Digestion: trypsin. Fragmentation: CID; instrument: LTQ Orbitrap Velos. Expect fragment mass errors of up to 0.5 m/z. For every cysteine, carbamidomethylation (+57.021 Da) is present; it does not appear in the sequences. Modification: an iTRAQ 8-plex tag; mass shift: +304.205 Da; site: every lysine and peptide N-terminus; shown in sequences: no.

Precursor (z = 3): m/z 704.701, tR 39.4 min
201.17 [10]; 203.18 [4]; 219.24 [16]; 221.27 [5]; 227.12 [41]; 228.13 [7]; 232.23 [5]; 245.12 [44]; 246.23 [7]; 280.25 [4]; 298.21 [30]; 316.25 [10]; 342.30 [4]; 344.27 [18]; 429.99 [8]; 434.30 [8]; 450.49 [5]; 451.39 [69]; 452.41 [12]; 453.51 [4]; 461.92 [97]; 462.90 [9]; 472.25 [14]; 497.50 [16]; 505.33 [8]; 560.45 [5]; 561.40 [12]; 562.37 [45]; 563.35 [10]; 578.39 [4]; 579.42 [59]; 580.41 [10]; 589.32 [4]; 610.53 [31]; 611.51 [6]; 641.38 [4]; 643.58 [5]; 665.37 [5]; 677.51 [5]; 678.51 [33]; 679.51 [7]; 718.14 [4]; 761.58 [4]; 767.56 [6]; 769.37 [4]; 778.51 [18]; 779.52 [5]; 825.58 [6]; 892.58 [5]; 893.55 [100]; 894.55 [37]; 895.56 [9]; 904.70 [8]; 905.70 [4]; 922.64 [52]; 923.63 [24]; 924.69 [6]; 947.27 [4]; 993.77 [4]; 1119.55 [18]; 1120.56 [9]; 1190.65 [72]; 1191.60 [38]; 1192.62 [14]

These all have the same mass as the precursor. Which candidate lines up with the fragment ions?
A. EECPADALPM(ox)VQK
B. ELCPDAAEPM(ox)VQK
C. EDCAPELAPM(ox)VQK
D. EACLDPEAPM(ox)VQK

The answer is EACLDPEAPM(ox)VQK, option D. Number of matched b and y ions: 10 for A, 9 for B, 11 for C and 17 for D.

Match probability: 0.99
Peak labels:
451.39,y(1)
579.42,y(2)
678.51,y(3)
825.58,y(4)
922.64,y(5)
461.92,y(5)++
993.77,y(6)
497.50,y(6)++
610.53,y(8)++
434.30,b(1)
505.33,b(2)
665.37,b(3)
778.51,b(4)
893.55,b(5)
1119.55,b(7)
560.45,b(7)++
1190.65,b(8)
718.14,b(10)++
767.56,b(11)++
561.40,y(2)-H2O
452.41,y(1) M+1
580.41,y(2) M+1
679.51,y(3) M+1
779.52,b(4) M+1
894.55,b(5) M+1
923.63,y(5) M+1
1120.56,b(7) M+1
1191.60,b(8) M+1